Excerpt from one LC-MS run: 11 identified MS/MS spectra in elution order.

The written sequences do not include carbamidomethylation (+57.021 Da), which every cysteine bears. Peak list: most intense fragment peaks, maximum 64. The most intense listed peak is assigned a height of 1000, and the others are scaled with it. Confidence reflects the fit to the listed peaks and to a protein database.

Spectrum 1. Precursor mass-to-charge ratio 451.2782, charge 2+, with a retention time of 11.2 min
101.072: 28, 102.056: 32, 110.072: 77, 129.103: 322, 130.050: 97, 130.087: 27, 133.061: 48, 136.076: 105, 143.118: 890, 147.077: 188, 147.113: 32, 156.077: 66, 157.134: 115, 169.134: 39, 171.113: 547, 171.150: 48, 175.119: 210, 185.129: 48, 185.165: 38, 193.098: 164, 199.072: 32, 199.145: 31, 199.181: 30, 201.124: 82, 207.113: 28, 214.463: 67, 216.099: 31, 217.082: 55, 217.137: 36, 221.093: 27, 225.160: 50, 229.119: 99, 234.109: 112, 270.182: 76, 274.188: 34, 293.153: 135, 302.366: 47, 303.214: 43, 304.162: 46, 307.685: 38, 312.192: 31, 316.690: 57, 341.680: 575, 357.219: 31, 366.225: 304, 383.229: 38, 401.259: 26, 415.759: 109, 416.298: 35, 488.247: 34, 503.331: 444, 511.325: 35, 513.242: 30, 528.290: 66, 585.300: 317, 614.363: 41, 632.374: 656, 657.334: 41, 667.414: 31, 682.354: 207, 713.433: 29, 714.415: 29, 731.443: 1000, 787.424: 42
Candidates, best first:
#1 AVVESLKR 0.99
Modifications: none
Intensity explained: 58%
Bonds covered: 7 of 7
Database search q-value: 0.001
Residues the ladder does not order: none
Annotated peaks: imm. E at 102.06 | a2 at 143.12 | b2 at 171.11 | internal VV-CO at 171.15 | y1 at 175.12 | internal ES-H2O at 199.07 | internal VV at 199.15 | internal SL at 201.12 | internal ES at 217.08 | internal VE at 229.12 | b3 at 270.18 | y2 at 303.21 | y5-H2O++ at 307.69 | y5++ at 316.69 | y6-H2O++ at 357.22 | y6++ at 366.23 | y7++ at 415.76 | y3 at 416.30 | y4 at 503.33 | y5-H2O at 614.36 | y5 at 632.37 | y6-H2O at 713.43 | y6-NH3 at 714.42 | y6 at 731.44

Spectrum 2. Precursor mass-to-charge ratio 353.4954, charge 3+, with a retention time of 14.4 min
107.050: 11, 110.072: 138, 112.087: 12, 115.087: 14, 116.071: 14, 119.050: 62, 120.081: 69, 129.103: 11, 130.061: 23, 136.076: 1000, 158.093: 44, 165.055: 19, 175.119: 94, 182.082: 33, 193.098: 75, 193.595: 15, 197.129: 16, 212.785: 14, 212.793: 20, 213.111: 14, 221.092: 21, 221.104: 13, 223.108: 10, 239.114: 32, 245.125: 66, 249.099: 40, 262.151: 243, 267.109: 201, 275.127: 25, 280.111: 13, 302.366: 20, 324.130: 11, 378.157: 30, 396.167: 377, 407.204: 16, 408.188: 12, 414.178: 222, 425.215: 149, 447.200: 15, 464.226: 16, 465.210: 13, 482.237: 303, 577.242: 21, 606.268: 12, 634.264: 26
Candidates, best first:
#1 HEFYGYSR 0.99
Modifications: none
Intensity explained: 89%
Bonds covered: 6 of 7
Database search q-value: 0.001
Residues the ladder does not order: H1-E2
Annotated peaks: imm. H at 110.07 | imm. R-NH3 at 112.09 | imm. F at 120.08 | imm. Y at 136.08 | y1-NH3 at 158.09 | y1 at 175.12 | internal YG-CO at 193.10 | y3++ at 213.11 | internal YG at 221.09 | a2 at 239.11 | y2-NH3 at 245.13 | b2-H2O at 249.10 | y2 at 262.15 | b2 at 267.11 | b3-H2O at 396.17 | y3-H2O at 407.20 | y3-NH3 at 408.19 | b3 at 414.18 | y3 at 425.22 | y4-H2O at 464.23 | y4-NH3 at 465.21 | y4 at 482.24 | b4 at 577.24 | a5 at 606.27 | b5 at 634.26

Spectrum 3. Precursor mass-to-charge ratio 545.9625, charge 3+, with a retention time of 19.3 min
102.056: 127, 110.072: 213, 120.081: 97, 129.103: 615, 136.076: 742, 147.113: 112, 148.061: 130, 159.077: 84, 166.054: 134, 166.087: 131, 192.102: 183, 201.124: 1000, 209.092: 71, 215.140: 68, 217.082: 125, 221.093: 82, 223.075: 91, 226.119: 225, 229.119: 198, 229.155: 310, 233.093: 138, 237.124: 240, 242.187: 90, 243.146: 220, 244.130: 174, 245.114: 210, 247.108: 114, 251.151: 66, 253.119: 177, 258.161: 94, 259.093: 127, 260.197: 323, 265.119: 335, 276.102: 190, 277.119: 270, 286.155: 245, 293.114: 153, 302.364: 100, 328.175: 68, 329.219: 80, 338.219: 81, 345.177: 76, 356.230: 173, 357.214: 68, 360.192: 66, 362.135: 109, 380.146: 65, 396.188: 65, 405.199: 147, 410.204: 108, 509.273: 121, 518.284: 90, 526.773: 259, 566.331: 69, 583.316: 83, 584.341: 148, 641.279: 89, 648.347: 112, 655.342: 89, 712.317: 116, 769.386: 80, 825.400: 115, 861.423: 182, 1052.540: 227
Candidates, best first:
#1 DINKLPSVNHIKEE 0.99
Modifications: none
Intensity explained: 31%
Bonds covered: 8 of 13
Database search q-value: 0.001
Residues the ladder does not order: D1-I2, N3-K4, P6-V8, K12-E13
Annotated peaks: imm. E at 102.06 | imm. H at 110.07 | y1 at 148.06 | a2 at 201.12 | b2 at 229.12 | y2-H2O at 259.09 | y5++ at 328.18 | internal INK at 356.23 | y3 at 405.20 | y4 at 518.28 | y9++ at 526.77 | b5-H2O at 566.33 | y10++ at 583.32 | b5 at 584.34 | internal PSVNHI at 648.35 | y5 at 655.34 | y6 at 769.39 | y9 at 1052.54

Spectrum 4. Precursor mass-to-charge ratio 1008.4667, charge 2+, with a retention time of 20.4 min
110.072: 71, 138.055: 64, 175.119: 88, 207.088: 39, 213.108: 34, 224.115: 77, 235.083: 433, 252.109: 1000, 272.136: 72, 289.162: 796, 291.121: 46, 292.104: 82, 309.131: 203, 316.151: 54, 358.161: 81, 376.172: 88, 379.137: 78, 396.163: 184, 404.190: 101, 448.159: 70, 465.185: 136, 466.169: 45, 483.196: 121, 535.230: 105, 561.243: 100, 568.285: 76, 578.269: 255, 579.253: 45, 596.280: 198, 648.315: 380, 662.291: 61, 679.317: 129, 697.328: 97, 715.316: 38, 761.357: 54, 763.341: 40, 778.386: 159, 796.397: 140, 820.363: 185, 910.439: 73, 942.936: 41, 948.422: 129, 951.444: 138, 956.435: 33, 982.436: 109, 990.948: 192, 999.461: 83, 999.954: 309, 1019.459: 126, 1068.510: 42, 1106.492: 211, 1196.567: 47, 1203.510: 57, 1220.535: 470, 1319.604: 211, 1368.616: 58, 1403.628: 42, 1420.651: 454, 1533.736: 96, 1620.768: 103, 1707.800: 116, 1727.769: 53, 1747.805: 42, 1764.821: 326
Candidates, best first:
#1 NHGSSITVNSAQGDLMDNR 0.99
Modifications: none
Intensity explained: 89%
Bonds covered: 18 of 18
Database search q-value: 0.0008
Residues the ladder does not order: none
Annotated peaks: imm. H at 110.07 | y1 at 175.12 | a2 at 224.12 | b2-NH3 at 235.08 | b2 at 252.11 | y2-NH3 at 272.14 | y2 at 289.16 | b3-H2O at 291.12 | b3-NH3 at 292.10 | b3 at 309.13 | b4-NH3 at 379.14 | b4 at 396.16 | y3 at 404.19 | b5-H2O at 465.19 | b5-NH3 at 466.17 | b5 at 483.20 | y4 at 535.23 | a6 at 568.29 | b6-H2O at 578.27 | b6-NH3 at 579.25 | b6 at 596.28 | y5 at 648.32 | b7-H2O at 679.32 | b7 at 697.33 | y6 at 763.34 | b8-H2O at 778.39 | b8 at 796.40 | y7 at 820.36 | b9 at 910.44 | y18-NH3++ at 942.94 | y8 at 948.42 | y18++ at 951.44 | p-H2O++ at 999.46 | p-NH3++ at 999.95 | y9 at 1019.46 | b11 at 1068.51 | y10 at 1106.49 | b12 at 1196.57 | y11-NH3 at 1203.51 | y11 at 1220.54 | y12 at 1319.60 | b14 at 1368.62 | y13-NH3 at 1403.63 | y13 at 1420.65 | y14 at 1533.74 | y15 at 1620.77 | y16 at 1707.80 | b17 at 1727.77 | y17-NH3 at 1747.81 | y17 at 1764.82

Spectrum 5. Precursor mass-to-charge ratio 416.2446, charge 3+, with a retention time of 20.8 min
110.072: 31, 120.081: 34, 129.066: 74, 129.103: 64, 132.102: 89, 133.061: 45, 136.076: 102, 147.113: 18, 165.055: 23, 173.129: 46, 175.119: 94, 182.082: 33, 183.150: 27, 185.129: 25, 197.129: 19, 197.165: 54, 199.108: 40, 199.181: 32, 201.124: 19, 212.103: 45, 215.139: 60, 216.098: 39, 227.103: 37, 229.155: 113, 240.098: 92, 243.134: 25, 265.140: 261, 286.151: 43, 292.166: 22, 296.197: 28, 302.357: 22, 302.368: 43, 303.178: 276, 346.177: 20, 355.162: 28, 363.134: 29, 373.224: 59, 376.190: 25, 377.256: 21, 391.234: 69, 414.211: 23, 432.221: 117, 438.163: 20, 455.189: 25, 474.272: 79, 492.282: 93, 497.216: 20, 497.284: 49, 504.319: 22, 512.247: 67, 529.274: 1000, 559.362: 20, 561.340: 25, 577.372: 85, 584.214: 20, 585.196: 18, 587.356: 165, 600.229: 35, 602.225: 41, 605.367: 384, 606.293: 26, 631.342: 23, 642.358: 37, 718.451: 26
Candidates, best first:
#1 KYVTILPEQR 0.99
Modifications: none
Intensity explained: 70%
Bonds covered: 8 of 9
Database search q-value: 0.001
Residues the ladder does not order: K1-Y2
Annotated peaks: imm. Y at 136.08 | internal VT-CO at 173.13 | y1 at 175.12 | internal TI-H2O at 197.13 | internal PE-CO at 199.11 | internal VT at 201.12 | internal TI at 215.14 | internal PE at 227.10 | y4++ at 265.14 | y2-NH3 at 286.15 | b2 at 292.17 | y2 at 303.18 | internal PEQ at 355.16 | b3-H2O at 373.22 | b3 at 391.23 | y3-H2O at 414.21 | y3 at 432.22 | b4-H2O at 474.27 | b4 at 492.28 | y4-NH3 at 512.25 | y4 at 529.27 | a5 at 577.37 | b5-H2O at 587.36 | b5 at 605.37 | y5 at 642.36 | b6 at 718.45

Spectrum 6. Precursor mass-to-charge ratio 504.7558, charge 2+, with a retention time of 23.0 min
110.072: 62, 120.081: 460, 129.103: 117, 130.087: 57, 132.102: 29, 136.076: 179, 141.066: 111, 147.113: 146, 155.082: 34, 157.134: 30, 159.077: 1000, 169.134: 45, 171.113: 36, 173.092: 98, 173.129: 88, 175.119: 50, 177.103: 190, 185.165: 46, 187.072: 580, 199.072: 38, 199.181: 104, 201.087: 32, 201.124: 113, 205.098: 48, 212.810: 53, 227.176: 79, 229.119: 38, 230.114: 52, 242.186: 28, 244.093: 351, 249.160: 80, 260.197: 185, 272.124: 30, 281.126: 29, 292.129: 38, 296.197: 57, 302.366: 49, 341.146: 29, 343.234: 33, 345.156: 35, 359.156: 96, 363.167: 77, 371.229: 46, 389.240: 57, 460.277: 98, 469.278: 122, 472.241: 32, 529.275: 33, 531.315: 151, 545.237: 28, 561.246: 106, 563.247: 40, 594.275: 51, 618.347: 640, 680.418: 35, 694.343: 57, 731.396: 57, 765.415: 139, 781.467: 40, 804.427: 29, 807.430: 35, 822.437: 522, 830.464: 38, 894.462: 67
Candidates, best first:
#1 DAGFSAAELK 0.99
Modifications: none
Intensity explained: 71%
Bonds covered: 8 of 9
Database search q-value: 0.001
Residues the ladder does not order: D1-A2
Annotated peaks: imm. F at 120.08 | y1-H2O at 129.10 | y1-NH3 at 130.09 | y1 at 147.11 | a2 at 159.08 | internal AE-CO at 173.09 | internal GF-CO at 177.10 | b2 at 187.07 | internal AE at 201.09 | internal GF at 205.10 | internal SAA at 230.11 | y2-H2O at 242.19 | b3 at 244.09 | y2 at 260.20 | internal AAE at 272.12 | internal GFS at 292.13 | internal SAAE at 359.16 | internal AGFS at 363.17 | y3-H2O at 371.23 | y3 at 389.24 | y4 at 460.28 | y5 at 531.32 | y6 at 618.35 | y7 at 765.42 | y8-H2O at 804.43 | y8 at 822.44

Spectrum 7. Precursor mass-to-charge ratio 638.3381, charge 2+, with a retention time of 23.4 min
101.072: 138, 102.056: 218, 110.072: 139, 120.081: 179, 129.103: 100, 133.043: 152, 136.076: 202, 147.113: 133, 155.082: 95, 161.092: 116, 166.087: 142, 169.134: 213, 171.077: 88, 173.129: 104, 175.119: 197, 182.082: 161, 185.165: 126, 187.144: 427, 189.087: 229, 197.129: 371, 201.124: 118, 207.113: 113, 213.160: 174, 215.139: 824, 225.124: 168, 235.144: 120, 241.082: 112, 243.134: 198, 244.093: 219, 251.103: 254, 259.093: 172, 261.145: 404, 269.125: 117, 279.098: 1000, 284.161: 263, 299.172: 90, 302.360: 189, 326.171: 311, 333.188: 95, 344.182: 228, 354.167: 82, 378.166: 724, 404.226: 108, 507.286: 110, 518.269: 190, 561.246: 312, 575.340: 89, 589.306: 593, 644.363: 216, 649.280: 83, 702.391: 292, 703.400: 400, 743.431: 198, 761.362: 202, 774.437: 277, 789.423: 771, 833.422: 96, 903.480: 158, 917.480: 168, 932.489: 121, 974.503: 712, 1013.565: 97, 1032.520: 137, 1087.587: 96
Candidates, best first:
#1 TSLGQSIANATGR 0.99
Modifications: none
Intensity explained: 28%
Bonds covered: 10 of 12
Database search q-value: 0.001
Residues the ladder does not order: T1-S2, T11-G12
Annotated peaks: imm. Q at 101.07 | a2 at 161.09 | b2-H2O at 171.08 | y1 at 175.12 | b2 at 189.09 | b3-H2O at 284.16 | internal LGQ at 299.17 | y3 at 333.19 | y4 at 404.23 | y5 at 518.27 | y6 at 589.31 | y7 at 702.39 | y8 at 789.42 | y9 at 917.48 | y10 at 974.50 | y11 at 1087.59

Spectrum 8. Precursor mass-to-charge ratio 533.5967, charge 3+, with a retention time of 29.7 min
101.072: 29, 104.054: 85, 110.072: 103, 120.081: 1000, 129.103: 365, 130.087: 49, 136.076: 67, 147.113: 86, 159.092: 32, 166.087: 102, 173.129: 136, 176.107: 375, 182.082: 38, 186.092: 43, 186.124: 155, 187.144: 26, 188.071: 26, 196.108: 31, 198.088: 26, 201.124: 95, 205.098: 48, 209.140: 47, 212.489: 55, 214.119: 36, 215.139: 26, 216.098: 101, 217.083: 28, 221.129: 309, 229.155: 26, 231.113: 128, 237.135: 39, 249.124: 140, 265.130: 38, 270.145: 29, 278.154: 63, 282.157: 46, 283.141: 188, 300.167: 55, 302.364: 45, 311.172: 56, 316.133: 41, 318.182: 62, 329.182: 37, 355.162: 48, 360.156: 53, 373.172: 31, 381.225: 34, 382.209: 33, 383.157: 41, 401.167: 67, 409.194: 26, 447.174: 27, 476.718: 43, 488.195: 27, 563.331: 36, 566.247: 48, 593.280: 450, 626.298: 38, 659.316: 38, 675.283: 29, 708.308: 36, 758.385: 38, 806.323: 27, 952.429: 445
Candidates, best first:
#1 FTVNGKPFDPSMMK 0.99
Modifications: none
Intensity explained: 64%
Bonds covered: 8 of 13
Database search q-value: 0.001
Residues the ladder does not order: F1-T2, N4-K6, P7-F8, P10-S11
Annotated peaks: imm. M at 104.05 | imm. F at 120.08 | y1-H2O at 129.10 | y1-NH3 at 130.09 | y1 at 147.11 | internal TV-CO at 173.13 | internal GK at 186.12 | internal TV at 201.12 | internal VN at 214.12 | a2 at 221.13 | b2-H2O at 231.11 | b2 at 249.12 | y2 at 278.15 | internal NGK at 300.17 | internal PSM at 316.13 | internal PFD at 360.16 | y3 at 409.19 | internal PSMM at 447.17 | y8++ at 476.72 | y5 at 593.28 | y11++ at 626.30 | internal PFDPSM at 675.28 | y6 at 708.31 | y8 at 952.43

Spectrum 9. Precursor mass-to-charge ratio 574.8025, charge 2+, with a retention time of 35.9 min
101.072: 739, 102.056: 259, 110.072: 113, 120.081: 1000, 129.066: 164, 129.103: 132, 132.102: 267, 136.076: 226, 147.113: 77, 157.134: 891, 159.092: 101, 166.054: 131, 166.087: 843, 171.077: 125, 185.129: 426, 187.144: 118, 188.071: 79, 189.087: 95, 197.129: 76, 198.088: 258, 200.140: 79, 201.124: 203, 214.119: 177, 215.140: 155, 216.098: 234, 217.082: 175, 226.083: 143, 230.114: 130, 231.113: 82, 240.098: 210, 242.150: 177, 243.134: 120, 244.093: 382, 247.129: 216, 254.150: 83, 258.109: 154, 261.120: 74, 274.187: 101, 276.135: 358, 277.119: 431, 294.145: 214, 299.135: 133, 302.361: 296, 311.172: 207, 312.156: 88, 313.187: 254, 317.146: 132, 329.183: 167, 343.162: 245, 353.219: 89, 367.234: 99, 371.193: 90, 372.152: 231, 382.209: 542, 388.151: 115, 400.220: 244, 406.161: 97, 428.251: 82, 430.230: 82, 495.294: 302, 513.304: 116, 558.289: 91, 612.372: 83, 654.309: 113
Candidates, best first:
#1 AIQSIVNEQF 0.99
Modifications: none
Intensity explained: 56%
Bonds covered: 7 of 9
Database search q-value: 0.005
Residues the ladder does not order: A1-I2, N7-E8
Annotated peaks: imm. Q at 101.07 | imm. E at 102.06 | imm. F at 120.08 | a2 at 157.13 | y1 at 166.09 | b2 at 185.13 | y2-H2O at 276.14 | y2-NH3 at 277.12 | y2 at 294.15 | internal IQS-H2O at 311.17 | b3 at 313.19 | internal IQS at 329.18 | internal VNE at 343.16 | internal NEQ at 372.15 | b4-H2O at 382.21 | b4 at 400.22 | y3-NH3 at 406.16 | internal QSIV at 428.25 | b5-H2O at 495.29 | b5 at 513.30 | b6 at 612.37

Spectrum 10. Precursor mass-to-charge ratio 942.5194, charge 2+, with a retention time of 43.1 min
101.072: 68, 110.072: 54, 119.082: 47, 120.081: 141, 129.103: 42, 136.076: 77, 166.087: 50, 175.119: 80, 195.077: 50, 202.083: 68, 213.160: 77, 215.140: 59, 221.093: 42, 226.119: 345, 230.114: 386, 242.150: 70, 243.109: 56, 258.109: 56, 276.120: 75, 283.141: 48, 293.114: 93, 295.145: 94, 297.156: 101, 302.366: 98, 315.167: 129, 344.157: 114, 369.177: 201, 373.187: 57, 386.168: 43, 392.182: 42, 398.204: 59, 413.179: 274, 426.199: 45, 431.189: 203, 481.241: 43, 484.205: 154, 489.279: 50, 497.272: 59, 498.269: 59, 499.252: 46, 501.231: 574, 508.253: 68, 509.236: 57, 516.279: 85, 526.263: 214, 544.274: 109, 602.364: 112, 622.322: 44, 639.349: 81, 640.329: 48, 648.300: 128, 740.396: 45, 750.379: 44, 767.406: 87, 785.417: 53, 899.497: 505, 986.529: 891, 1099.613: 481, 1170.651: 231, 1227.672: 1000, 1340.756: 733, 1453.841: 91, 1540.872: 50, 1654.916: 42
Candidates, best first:
#1 TQNSILGAISPAELNSIR 0.99
Modifications: none
Intensity explained: 67%
Bonds covered: 12 of 17
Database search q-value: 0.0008
Residues the ladder does not order: T1-Q2, P11-E13, N15-I17
Annotated peaks: imm. Q at 101.07 | y1 at 175.12 | internal NS at 202.08 | b2 at 230.11 | internal LGA at 242.15 | internal QN at 243.11 | internal NSI-H2O at 297.16 | internal NSI at 315.17 | b3 at 344.16 | b4-H2O at 413.18 | b4 at 431.19 | y4 at 489.28 | a5 at 516.28 | b5-H2O at 526.26 | b5 at 544.27 | y5 at 602.36 | b6-H2O at 639.35 | b6-NH3 at 640.33 | b8-H2O at 767.41 | b8 at 785.42 | y8 at 899.50 | y9 at 986.53 | y10 at 1099.61 | y11 at 1170.65 | y12 at 1227.67 | y13 at 1340.76 | y14 at 1453.84 | y15 at 1540.87 | y16 at 1654.92

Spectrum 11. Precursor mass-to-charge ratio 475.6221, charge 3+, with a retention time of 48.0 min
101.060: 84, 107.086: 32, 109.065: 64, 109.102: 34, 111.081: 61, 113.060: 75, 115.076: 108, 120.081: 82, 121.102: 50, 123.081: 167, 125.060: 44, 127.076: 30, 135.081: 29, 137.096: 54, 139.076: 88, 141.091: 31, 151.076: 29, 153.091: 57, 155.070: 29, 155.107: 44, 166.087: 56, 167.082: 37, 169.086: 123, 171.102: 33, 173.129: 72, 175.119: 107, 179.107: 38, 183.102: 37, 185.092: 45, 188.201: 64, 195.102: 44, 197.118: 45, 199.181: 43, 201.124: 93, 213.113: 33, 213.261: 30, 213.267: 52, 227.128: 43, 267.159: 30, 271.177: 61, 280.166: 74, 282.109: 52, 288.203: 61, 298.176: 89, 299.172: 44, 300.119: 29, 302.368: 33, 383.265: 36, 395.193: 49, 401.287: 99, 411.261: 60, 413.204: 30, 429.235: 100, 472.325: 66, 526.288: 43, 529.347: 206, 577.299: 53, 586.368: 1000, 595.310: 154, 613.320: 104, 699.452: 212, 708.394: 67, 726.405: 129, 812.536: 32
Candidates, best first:
#1 ISIDPSLLGGALIR 0.99
Modifications: none
Intensity explained: 60%
Bonds covered: 11 of 13
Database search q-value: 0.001
Residues the ladder does not order: I1-S2, I3-D4
Annotated peaks: internal PS-H2O at 167.08 | a2 at 173.13 | y1 at 175.12 | internal PS at 185.09 | b2 at 201.12 | y2-NH3 at 271.18 | internal PSL-H2O at 280.17 | internal DPS-H2O at 282.11 | y2 at 288.20 | internal PSL at 298.18 | internal LGGA at 299.17 | internal DPS at 300.12 | y3 at 401.29 | internal PSLL at 411.26 | internal SIDP at 413.20 | b4 at 429.24 | y4 at 472.33 | b5 at 526.29 | y5 at 529.35 | y6 at 586.37 | b6-H2O at 595.31 | b6 at 613.32 | y7 at 699.45 | b7-H2O at 708.39 | b7 at 726.41 | y8 at 812.54

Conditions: Taxonomy: Legionella pneumophila. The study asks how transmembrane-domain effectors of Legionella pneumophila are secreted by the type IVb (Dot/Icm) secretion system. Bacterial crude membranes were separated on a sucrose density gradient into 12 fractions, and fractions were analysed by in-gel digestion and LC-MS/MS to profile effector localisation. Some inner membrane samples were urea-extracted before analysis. Cleavage enzyme: trypsin. Fragmentation by HCD; spectra measured on Q Exactive.